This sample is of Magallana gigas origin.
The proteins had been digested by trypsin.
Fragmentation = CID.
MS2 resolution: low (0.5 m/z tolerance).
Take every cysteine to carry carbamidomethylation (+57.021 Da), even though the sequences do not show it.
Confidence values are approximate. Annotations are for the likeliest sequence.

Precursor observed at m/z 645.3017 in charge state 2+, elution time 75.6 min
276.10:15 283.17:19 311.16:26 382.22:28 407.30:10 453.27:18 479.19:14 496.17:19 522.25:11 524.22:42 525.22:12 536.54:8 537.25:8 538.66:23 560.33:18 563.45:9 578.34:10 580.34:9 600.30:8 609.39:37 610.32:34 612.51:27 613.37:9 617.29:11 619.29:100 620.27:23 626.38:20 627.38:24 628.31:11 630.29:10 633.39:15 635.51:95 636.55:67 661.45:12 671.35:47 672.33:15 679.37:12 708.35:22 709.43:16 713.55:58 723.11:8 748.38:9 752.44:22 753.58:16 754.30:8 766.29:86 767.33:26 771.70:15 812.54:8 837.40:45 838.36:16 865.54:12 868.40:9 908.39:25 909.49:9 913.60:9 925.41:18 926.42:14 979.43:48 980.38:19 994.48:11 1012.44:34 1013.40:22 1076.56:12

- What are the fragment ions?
  283.17: a2; 311.16: b2; 382.22: b3; 453.27: b4; 496.17: a5; 522.25: y5; 524.22: b5; 525.22: b5 13C; 619.29: y6; 620.27: y6 13C; 671.35: b6; 672.33: b6 13C; 748.38: y7-H2O; 766.29: y7; 767.33: y7 13C; 837.40: y8; 838.36: y8 13C; 908.39: y9; 909.49: y9 13C; 979.43: y10; 980.38: y10 13C

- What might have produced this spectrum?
  YFAAAFPSACGK - 99%